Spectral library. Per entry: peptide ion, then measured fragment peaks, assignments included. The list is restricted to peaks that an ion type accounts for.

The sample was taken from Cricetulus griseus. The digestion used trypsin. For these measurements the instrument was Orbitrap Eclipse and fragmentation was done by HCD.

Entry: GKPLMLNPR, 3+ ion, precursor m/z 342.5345
136.589 / 56 = y2(2+)
169.096 / 74 = b2-17
175.119 / 768 = y1
186.124 / 97 = b2
250.156 / 122 = y4(2+)
255.143 / 230 = y2-17
272.169 / 999 = y2
369.192 / 118 = y3-17
379.235 / 173 = b4-17
386.214 / 531 = y3
396.261 / 242 = b4
499.299 / 533 = y4
510.271 / 140 = b5-17
527.297 / 197 = b5
630.339 / 65 = y5
Conf.: 99%

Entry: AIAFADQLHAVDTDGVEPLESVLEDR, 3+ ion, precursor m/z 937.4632
211.143 / 113 = internal-PL
256.165 / 185 = b3
272.124 / 32 = internal-DGV
286.141 / 57 = internal-AVD
290.147 / 91 = y2
340.189 / 60 = internal-EPL
389.130 / 43 = internal-DTDG
419.189 / 50 = y3
474.277 / 31 = b5
529.279 / 340 = y9(2+)
532.272 / 135 = y4
631.336 / 90 = y5
718.370 / 242 = y6
763.364 / 104 = b15(2+)
829.405 / 33 = y7-18
847.414 / 259 = y7
960.507 / 102 = y8
967.500 / 42 = b9
1038.533 / 84 = b10
1057.550 / 999 = y9
1137.586 / 134 = b11
1168.579 / 69 = y10-18
1169.571 / 70 = y10-17
1186.588 / 375 = y10
1204.582 / 57 = y22(2+)
1252.642 / 64 = b12
1278.102 / 78 = y23(2+)
1313.631 / 208 = y24(2+)
1342.669 / 91 = y12
1468.709 / 57 = b14
1525.719 / 158 = b15
1596.809 / 35 = a16
1624.790 / 120 = b16
1673.787 / 63 = y15
1753.858 / 209 = b17
1772.881 / 46 = y16
Conf.: 98%

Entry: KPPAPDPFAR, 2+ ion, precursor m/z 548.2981
120.080 / 174 = Imm-F
175.119 / 519 = y1
208.144 / 87 = b2-18
226.155 / 144 = b2
351.680 / 54 = y6(2+)
435.726 / 72 = y8(2+)
484.252 / 999 = y9(2+)
490.277 / 480 = y4
539.792 / 109 = parent-17(2+)
606.321 / 91 = b6
702.359 / 161 = y6
773.386 / 70 = y7
870.445 / 621 = y8
967.506 / 94 = y9
Conf.: 99%

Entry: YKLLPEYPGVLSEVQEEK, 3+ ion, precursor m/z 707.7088
292.168 / 102 = b2
405.250 / 72 = b3
516.238 / 125 = y4-17
518.331 / 242 = b4
533.257 / 206 = y4
607.817 / 459 = y11(2+)
632.326 / 244 = y5
689.356 / 80 = y12(2+)
744.428 / 265 = b6
761.364 / 249 = y6
802.382 / 83 = y14(2+)
848.397 / 999 = y7
907.490 / 378 = b7
944.473 / 85 = y8-17
961.479 / 698 = y8
1060.547 / 145 = y9
1061.556 / 299 = b9
1117.573 / 269 = y10
1160.638 / 280 = b10
1214.633 / 319 = y11
Conf.: 99%

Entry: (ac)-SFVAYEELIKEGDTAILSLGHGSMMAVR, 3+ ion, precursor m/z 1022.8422
259.108 / 471 = b2-18
277.118 / 284 = b2
348.191 / 147 = a3
371.228 / 182 = internal-IKE
376.186 / 953 = b3
422.158 / 69 = internal-YEE
444.712 / 279 = y8(2+)
447.224 / 999 = b4
493.195 / 86 = internal-AYEE
573.281 / 181 = y11(2+)
610.287 / 306 = b5
629.819 / 174 = y12(2+)
686.366 / 81 = y13(2+)
694.336 / 116 = y6
739.328 / 252 = b6
751.359 / 395 = y7
772.407 / 72 = y15(2+)
803.879 / 70 = b14-18(2+)
804.385 / 107 = b14-17(2+)
812.887 / 124 = b14(2+)
839.401 / 120 = b15-18(2+)
839.910 / 171 = b15-18(2+) M+1
858.424 / 130 = y17(2+)
868.371 / 306 = b7
888.421 / 292 = y8
922.951 / 112 = y18(2+)
945.436 / 787 = y9
981.461 / 262 = b8
986.999 / 331 = y19(2+)
987.502 / 623 = y19(2+) M+1
1017.179 / 202 = parent-17(3+)
1043.546 / 170 = y20(2+)
1044.042 / 356 = y20(2+) M+1
1058.521 / 237 = y10
1094.531 / 199 = b9
1100.084 / 97 = y21(2+)
1145.555 / 576 = y11
1164.608 / 131 = y22(2+)
1165.103 / 207 = y22(2+) M+1
1220.613 / 132 = y23-17(2+)
1229.125 / 87 = y23(2+)
1258.631 / 326 = y12
1310.668 / 119 = y24(2+)
1337.676 / 81 = y25-17(2+)
1346.193 / 97 = y25(2+)
1371.710 / 100 = y13
1523.718 / 69 = b13
1543.823 / 75 = y15
Conf.: 99%